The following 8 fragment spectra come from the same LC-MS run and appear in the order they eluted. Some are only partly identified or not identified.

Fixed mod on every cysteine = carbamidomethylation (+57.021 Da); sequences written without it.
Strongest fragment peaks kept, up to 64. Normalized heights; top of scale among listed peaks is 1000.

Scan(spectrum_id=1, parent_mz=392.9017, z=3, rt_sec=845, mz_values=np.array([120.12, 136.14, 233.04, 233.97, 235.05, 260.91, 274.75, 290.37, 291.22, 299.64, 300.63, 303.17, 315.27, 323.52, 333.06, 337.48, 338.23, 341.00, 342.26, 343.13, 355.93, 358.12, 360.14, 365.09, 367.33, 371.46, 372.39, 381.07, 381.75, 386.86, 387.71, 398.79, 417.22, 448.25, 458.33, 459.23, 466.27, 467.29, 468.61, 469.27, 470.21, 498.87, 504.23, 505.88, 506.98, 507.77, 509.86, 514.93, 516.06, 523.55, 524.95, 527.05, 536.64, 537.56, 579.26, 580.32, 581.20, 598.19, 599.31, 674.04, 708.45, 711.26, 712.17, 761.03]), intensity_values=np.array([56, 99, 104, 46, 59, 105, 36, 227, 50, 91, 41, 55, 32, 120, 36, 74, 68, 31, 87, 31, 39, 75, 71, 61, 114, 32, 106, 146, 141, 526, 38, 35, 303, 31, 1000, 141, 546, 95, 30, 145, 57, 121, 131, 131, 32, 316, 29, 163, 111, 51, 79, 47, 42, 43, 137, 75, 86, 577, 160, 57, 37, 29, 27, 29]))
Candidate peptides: unknown

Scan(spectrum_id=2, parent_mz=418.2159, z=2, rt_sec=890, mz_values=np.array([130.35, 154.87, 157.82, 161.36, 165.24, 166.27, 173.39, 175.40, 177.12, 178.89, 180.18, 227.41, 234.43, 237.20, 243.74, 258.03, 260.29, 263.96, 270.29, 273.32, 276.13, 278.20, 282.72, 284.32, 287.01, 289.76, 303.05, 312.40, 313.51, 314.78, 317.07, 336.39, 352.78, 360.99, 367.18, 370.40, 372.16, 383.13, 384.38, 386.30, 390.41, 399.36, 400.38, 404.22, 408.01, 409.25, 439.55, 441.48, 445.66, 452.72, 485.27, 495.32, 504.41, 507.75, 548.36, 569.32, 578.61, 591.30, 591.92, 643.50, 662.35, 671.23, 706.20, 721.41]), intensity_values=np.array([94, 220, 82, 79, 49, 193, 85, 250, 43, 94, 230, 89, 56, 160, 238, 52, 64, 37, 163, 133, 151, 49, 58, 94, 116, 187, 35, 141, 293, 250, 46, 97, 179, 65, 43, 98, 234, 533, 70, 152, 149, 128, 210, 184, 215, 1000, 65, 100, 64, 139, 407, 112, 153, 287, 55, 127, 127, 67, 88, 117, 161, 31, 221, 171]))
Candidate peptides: not identified

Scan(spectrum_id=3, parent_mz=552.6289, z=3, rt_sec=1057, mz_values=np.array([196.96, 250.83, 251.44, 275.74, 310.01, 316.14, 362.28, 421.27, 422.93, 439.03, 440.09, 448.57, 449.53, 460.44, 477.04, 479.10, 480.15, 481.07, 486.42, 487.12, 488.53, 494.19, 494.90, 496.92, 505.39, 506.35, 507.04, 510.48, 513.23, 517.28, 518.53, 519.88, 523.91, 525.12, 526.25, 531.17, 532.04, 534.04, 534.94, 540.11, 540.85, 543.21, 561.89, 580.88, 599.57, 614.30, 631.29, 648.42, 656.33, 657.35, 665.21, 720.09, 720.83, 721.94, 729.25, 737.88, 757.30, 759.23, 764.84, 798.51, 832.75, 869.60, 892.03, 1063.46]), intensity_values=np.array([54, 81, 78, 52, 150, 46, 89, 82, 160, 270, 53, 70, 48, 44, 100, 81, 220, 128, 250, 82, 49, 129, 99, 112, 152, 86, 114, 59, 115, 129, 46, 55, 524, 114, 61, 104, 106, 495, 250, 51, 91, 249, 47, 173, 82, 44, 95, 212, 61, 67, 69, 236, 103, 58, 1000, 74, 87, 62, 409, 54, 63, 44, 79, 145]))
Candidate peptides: no confident match

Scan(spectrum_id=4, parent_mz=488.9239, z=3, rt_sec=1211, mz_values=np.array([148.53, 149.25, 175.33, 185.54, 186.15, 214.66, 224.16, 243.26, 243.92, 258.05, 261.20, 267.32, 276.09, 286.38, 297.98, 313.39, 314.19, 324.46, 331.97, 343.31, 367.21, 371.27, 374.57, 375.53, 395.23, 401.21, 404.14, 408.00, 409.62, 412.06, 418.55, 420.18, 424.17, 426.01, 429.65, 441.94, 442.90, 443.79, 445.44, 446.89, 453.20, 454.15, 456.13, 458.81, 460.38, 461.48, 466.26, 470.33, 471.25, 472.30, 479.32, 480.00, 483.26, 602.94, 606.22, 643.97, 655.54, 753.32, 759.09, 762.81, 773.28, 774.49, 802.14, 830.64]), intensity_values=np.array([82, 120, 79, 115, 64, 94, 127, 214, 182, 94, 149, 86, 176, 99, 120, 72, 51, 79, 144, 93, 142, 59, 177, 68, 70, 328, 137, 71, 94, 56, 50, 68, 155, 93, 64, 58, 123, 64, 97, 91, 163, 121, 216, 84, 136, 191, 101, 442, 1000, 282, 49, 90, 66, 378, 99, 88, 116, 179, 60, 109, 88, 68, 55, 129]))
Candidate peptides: no reliable match

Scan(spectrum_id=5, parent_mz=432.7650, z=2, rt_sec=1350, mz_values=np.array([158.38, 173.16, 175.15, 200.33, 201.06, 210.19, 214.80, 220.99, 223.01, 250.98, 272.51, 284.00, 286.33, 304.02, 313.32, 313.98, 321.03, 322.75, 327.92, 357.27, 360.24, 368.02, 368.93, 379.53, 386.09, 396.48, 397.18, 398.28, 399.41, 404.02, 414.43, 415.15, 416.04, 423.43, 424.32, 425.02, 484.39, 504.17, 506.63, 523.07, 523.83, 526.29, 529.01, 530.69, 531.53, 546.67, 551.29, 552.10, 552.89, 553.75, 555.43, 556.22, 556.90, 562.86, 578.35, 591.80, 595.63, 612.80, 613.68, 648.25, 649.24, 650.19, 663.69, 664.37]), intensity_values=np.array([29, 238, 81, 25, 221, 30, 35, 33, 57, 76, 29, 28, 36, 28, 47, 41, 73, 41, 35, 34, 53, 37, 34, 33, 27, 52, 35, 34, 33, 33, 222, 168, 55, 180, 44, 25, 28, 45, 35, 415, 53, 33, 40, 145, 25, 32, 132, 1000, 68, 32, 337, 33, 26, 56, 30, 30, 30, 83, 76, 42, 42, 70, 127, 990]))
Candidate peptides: no confident match

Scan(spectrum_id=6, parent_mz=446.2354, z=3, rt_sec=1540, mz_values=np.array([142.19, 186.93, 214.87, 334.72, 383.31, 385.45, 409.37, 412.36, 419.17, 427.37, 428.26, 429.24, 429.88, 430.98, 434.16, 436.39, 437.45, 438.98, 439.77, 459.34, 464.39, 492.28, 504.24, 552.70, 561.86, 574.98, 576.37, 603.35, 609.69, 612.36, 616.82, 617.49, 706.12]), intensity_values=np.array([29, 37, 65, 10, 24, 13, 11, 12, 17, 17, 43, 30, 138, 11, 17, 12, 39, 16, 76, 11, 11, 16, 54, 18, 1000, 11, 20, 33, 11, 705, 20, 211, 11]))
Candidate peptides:
* ITDELRAEFSR: 0.98
Formula: C57H93N17O20
Theoretical neutral mass: 1335.6783 Da
Mass error: +4.6 ppm
Taxon: Trichococcus patagoniensis
Stretches of unproven order: R6-R11
Explained peaks: {"383.31": "y6^2", "439.77": "y7^2", "504.24": "y8^2", "561.86": "y9^2", "603.35": "y10-H2O^2", "612.36": "y10^2"}

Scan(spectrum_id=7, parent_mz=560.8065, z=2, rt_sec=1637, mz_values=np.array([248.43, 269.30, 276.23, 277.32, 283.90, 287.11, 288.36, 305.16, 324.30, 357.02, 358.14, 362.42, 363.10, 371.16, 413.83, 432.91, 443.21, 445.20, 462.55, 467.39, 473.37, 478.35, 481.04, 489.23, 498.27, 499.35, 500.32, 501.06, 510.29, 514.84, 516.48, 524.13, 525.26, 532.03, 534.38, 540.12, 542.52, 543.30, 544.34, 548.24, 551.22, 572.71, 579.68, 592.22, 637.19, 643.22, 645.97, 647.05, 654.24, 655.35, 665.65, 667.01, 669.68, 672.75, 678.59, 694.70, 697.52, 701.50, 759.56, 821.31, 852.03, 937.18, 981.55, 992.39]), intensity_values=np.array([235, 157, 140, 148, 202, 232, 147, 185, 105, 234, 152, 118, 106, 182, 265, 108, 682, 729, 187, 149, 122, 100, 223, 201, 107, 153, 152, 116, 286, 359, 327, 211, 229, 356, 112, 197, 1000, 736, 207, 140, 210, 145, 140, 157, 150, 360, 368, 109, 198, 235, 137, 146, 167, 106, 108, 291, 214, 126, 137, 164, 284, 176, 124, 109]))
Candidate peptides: unassigned

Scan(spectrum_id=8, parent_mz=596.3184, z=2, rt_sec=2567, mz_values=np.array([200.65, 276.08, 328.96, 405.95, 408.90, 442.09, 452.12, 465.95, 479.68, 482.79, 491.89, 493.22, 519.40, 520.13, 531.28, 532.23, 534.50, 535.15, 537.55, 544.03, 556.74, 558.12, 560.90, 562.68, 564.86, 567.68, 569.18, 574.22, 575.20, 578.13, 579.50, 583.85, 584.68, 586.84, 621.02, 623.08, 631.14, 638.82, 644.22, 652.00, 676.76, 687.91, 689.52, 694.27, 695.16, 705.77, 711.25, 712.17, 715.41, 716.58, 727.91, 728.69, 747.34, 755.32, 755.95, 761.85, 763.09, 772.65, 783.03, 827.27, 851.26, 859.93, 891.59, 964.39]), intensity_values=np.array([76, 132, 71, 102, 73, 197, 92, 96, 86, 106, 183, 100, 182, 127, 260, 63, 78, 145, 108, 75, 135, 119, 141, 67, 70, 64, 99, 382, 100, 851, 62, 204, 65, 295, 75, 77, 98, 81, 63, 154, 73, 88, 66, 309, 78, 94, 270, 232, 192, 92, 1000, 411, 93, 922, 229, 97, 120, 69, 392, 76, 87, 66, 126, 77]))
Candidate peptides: no peptide assigned

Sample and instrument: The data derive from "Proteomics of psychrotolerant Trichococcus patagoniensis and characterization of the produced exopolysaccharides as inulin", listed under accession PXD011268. The biological source of the sample is Trichococcus patagoniensis. Sample details: strain: DSM 18806T; material: cells; treatment: growth at 0 °C; extract: French press lysate, in-gel tryptic digest; fraction: gel slice c. The protease here was trypsin. Instrument = LTQ Orbitrap; fragmentation = CID. Low-resolution MS/MS; allow 0.5 m/z on fragment masses.